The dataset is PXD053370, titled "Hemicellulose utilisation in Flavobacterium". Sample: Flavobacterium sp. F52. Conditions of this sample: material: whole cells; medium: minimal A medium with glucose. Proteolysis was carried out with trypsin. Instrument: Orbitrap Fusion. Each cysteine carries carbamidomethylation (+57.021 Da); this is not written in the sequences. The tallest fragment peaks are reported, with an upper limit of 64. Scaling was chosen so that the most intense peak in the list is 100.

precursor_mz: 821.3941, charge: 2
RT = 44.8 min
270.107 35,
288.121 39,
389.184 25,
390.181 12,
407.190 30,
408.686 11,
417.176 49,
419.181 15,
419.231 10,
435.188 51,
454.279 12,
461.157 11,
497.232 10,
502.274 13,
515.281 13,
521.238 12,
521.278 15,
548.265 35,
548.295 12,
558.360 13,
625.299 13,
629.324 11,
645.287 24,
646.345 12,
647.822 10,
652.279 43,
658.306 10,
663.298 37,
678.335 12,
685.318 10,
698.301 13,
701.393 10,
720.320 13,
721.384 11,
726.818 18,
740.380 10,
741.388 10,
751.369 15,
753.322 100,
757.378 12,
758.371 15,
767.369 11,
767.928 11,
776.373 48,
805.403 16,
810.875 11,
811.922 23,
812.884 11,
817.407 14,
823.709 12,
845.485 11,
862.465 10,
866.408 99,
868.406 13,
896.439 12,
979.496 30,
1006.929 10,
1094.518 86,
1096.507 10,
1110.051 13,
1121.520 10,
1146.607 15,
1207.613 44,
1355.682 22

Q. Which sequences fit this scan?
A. ESAFIDLLTMEMNK (prob. 99%)

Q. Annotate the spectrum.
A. y6 = 753.322, y7 = 866.408, y9 = 1094.518, b4 = 435.188, b4-H2O = 417.176, b7 = 776.373, y10 = 1207.613, y5 = 652.279, b3 = 288.121, b6 = 663.298, b3-H2O = 270.107, b5 = 548.265, a4 = 407.190, y8 = 979.496, b6-H2O = 645.287, b7-H2O = 758.371, y4 = 521.238, p-NH3++ = 812.884, int. SAFI = 419.231